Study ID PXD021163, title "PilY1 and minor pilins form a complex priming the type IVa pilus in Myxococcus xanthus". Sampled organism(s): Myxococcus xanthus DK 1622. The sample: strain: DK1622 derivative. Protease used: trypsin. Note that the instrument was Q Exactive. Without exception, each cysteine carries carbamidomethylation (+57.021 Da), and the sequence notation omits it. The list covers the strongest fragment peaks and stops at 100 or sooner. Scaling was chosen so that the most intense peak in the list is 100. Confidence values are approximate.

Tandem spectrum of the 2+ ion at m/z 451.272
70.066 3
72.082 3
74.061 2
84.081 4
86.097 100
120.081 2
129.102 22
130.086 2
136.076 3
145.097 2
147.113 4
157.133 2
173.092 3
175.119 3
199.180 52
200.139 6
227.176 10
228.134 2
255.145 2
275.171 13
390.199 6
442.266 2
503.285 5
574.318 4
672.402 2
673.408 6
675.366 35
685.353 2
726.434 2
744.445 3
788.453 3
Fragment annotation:
86.10: immonium L/I
199.18: a2
675.37: y7
129.10: y1-H2O
275.17: y3
227.18: b2
200.14: y2-H2O
390.20: y4
503.29: y5
574.32: y6
84.08: immonium K-NH3
147.11: y1
173.09: int(TA)
788.45: y8
145.10: int(TA-CO)
130.09: y1-NH3
442.27: parent-H2O(2+)
74.06: immonium T
Peptide candidates:
  LITALDGAK | confident, 99%
Modified residues: none
Chemical formula: C40H72N10O13
Cleavages seen: 7 of 8
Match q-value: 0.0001
Species: Myxococcus xanthus
Order not shown by the fragments: G7-A8